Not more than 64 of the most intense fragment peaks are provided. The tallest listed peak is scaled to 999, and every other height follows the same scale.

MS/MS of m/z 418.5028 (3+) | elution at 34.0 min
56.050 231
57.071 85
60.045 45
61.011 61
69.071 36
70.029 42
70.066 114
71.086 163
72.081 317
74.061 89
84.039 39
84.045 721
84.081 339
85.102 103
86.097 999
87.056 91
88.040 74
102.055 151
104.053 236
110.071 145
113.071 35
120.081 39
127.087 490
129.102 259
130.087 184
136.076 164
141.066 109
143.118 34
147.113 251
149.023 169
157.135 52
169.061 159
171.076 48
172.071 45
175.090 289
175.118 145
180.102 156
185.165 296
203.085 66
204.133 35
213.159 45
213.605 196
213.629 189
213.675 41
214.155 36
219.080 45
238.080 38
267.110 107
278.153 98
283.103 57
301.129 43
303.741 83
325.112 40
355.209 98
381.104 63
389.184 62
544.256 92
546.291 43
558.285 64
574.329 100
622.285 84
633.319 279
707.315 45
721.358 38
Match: EGNDMYHEMK
Estimated confidence: fairly confident, 90%
PTMs: none | Molecular formula: C51H76N14O19S2 | Matched intensity: 35% | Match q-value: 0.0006 | Protein's organism: Fructobacillus tropaeoli | Precursor neutral mass: 1252.487 Da | Residues the ladder does not order: E1-M5, H7-E8
What each peak is: y1(2+) at 74.06 | E-H2O immonium at 84.05 | K-NH3 immonium at 84.08 | N immonium at 87.06 | D immonium at 88.04 | a1 at 102.06 | M immonium at 104.05 | H immonium at 110.07 | y1-H2O at 129.10 | y1-NH3 at 130.09 | Y immonium at 136.08 | y1 at 147.11 | b2-H2O at 169.06 | y2 at 278.15 | b3-H2O at 283.10 | y3-H2O at 389.18 | y4 at 544.26 | y5 at 707.32

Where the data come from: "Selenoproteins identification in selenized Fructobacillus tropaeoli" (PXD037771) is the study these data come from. Species: Fructobacillus tropaeoli. Sample details: strain: CRL 2034; material: cell-free extract; medium: MRSf; time: 24 h growth; extract: size-exclusion chromatography selenium peak fraction, trypsin digest. The protease here was trypsin. For these measurements the instrument was Q Exactive HF and fragmentation was done by HCD.